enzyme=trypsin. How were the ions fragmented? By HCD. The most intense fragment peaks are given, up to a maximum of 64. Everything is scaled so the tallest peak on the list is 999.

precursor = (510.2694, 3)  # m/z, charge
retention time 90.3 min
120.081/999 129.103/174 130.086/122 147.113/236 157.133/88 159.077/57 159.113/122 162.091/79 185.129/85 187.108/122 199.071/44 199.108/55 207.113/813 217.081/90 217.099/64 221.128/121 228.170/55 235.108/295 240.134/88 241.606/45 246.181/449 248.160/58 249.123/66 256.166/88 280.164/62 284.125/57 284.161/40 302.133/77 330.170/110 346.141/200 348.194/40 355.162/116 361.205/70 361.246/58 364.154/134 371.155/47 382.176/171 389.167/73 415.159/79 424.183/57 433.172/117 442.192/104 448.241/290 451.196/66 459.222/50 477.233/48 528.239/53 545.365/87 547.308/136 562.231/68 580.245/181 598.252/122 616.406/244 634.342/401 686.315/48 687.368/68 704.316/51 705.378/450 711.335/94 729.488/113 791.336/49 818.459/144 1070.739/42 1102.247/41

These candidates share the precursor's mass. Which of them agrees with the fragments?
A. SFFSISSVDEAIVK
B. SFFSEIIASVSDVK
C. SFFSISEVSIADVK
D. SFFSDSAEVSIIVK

The answer is B. Matched b and y ions by option: 4 for A, 12 for B, 5 for C and 4 for D.

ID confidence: high
Explained peaks:
imm. F: 120.081
y1-H2O: 129.103
y1-NH3: 130.086
y1: 147.113
internal IA-CO: 157.133
internal AS: 159.077
internal SV-CO: 159.113
internal IA: 185.129
internal SV: 187.108
internal SE-H2O: 199.071
a2: 207.113
internal SE: 217.081
b2-H2O: 217.099
y2-H2O: 228.170
b2: 235.108
y2: 246.181
internal VSD-H2O: 284.125
internal VSD: 302.133
y3: 361.205
b3: 382.176
internal SVSD: 389.167
y4: 448.241
b4-H2O: 451.196
internal FSEI: 477.233
y5: 547.308
b5-H2O: 580.245
b5: 598.252
y6: 634.342
y7-H2O: 687.368
y7: 705.378
b6: 711.335
y8: 818.459